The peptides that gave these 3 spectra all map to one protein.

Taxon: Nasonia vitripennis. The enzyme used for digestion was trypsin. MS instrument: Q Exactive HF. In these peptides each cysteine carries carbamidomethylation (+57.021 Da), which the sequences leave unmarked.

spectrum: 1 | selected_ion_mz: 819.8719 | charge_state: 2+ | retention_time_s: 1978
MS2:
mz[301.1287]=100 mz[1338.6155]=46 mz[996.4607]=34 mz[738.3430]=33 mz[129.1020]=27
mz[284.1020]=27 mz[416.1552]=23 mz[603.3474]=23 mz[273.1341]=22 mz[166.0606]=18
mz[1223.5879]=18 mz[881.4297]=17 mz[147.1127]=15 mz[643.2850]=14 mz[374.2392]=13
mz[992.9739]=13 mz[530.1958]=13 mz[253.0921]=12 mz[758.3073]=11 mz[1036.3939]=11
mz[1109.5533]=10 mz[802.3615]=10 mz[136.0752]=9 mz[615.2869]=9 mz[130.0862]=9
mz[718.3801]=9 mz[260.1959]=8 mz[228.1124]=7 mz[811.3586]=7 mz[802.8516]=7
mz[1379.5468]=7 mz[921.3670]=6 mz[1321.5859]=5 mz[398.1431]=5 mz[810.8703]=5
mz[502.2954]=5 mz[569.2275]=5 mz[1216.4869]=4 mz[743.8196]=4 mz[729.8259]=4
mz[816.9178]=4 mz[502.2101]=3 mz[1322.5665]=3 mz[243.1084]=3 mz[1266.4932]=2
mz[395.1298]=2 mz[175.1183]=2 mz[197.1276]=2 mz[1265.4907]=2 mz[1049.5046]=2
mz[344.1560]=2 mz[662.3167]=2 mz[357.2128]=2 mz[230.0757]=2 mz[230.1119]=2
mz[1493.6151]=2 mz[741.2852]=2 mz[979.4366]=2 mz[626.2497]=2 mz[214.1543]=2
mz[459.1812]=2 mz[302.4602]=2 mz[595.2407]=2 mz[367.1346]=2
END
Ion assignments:
y1	147.1127
y2	260.1959
y3	374.2392
y4	502.2954
y5	603.3474
y6	718.3801
y7	881.4297
y8	996.4607
y9	1109.5533
y10	1223.5879
y11	1338.6155
y12 2+	738.3430
b2	301.1287
b3	416.1552
b4	530.1958
b5	643.2850
b6	758.3073
b7	921.3670
b8	1036.3939
b9 2+	569.2275
b10	1265.4907
b11	1379.5468
y1-H2O	129.1020
y1-NH3	130.0862
y3-NH3	357.2128
y8-NH3	979.4366
y11-NH3	1321.5859
y12-NH3 2+	729.8259
b3-H2O	398.1431
b5-NH3	626.2497
b6-NH3	741.2852
a2	273.1341
a5	615.2869
prec-H2O 2+	810.8703
prec-NH3 2+	811.3586
internal DN	230.0757
internal TQ	230.1119
internal QN	243.1084
internal HD	253.0921
internal TQN	344.1560
internal HDN	367.1346
internal DTQN	459.1812
Y immonium	136.0752
b10 iso1	1266.4932
Match: YHDNIDYDTQNIK (99%)

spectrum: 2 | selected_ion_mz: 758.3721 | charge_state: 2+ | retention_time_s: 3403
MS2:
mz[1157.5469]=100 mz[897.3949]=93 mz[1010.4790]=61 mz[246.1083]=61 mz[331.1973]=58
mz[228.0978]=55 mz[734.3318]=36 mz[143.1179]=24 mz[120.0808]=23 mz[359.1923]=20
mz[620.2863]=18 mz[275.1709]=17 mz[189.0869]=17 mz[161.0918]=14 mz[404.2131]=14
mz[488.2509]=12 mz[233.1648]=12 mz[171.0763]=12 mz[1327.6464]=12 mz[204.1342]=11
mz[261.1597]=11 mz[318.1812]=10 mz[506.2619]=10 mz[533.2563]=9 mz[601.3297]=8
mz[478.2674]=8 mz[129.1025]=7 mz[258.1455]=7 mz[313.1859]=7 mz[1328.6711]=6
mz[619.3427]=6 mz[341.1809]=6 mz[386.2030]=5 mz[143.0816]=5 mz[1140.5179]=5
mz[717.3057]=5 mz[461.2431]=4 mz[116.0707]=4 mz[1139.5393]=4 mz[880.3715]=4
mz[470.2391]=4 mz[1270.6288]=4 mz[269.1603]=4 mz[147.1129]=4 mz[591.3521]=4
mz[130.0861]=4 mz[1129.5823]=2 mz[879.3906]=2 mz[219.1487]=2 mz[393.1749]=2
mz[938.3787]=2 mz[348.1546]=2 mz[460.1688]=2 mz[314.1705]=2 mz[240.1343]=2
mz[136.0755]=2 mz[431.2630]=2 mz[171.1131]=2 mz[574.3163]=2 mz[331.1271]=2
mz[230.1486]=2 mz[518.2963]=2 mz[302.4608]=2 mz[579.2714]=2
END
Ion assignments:
y1	147.1129
y2	204.1342
y3	275.1709
y4	404.2131
y5	533.2563
y6	620.2863
y7	734.3318
y8	897.3949
y9	1010.4790
y10	1157.5469
y10 2+	579.2714
y11	1270.6288
y12	1327.6464
b2	189.0869
b3	246.1083
b4	359.1923
b5	506.2619
b6	619.3427
y1-H2O	129.1025
y1-NH3	130.0861
y3-NH3	258.1455
y4-H2O	386.2030
y7-NH3	717.3057
y8-H2O	879.3906
y8-NH3	880.3715
y10-H2O	1139.5393
y10-NH3	1140.5179
b2-H2O	171.0763
b3-H2O	228.0978
b4-H2O	341.1809
b5-H2O	488.2509
b6-H2O	601.3297
a2	161.0918
a4	331.1973
a5	478.2674
a6	591.3521
internal GI-CO	143.1179
internal GI	171.1131
internal IF-CO	233.1648
internal IF	261.1597
internal GIF	318.1812
internal NSE	331.1271
internal GIFL	431.2630
internal NSEE	460.1688
F immonium	120.0808
Y immonium	136.0755
Match: TSGIFLYNSEEAGK (99%)

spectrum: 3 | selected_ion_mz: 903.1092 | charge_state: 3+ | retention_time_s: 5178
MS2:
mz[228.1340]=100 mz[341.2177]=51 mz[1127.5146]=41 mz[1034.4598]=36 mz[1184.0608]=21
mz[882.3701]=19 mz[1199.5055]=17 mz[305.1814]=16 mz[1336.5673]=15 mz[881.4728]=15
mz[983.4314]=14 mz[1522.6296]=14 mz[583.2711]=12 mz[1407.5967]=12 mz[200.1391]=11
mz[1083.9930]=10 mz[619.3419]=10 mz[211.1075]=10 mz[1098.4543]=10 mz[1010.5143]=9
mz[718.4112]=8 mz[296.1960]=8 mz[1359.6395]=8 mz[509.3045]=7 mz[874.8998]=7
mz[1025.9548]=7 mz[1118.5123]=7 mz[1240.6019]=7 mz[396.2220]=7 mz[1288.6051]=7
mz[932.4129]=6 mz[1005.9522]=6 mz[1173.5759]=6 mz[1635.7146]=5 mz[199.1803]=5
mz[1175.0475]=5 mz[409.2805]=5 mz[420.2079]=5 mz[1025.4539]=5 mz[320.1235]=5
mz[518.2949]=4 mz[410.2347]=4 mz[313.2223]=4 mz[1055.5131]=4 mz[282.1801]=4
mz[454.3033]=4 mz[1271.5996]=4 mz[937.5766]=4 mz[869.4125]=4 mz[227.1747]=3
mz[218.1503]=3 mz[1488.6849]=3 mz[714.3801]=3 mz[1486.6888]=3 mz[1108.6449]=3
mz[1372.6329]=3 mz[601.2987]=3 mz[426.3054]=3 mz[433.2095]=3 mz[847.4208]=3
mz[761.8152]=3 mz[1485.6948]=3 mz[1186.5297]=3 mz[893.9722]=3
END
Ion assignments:
y2	218.1503
y3	305.1814
y4	420.2079
y5	583.2711
y9	983.4314
y10	1098.4543
y11	1199.5055
y12	1336.5673
y13	1407.5967
y14	1522.6296
y14 2+	761.8152
y15	1635.7146
y16 2+	874.8998
y17 2+	932.4129
y18 2+	1005.9522
y19 2+	1034.4598
y20 2+	1083.9930
y21 2+	1127.5146
y22 2+	1184.0608
y23 2+	1240.6019
b2	228.1340
b3	341.2177
b4	454.3033
y19-H2O 2+	1025.4539
y19-NH3 2+	1025.9548
y21-H2O 2+	1118.5123
y22-H2O 2+	1175.0475
y24-H2O 2+	1288.6051
b2-NH3	211.1075
a2	200.1391
a3	313.2223
a4	426.3054
internal II-CO	199.1803
internal II	227.1747
internal GFD	320.1235
internal GFDL	433.2095
Match: INIISVGFDLLDAHTDTPSDYDSAK (99%)
Further peaks fit a co-eluting peptide: GKLPLTEVVGNLEADYEYVTNVGTK (3+), giving y5 518.2949, y6 619.3419, y7 718.4112, y8 881.4728, b9 937.5766, y9 1010.5143, y10 1173.5759, y12 1359.6395, y13 1488.6849

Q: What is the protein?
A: CUB domain-containing protein (100123346, A0A7M7G9Y2).

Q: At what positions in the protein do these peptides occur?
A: INIISVGFDLLDAHTDTPSDYDSAK (91-115), TSGIFLYNSEEAGK (116-129), YHDNIDYDTQNIK (163-175).

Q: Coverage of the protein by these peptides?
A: That is 52 of 194 residues, so 27%.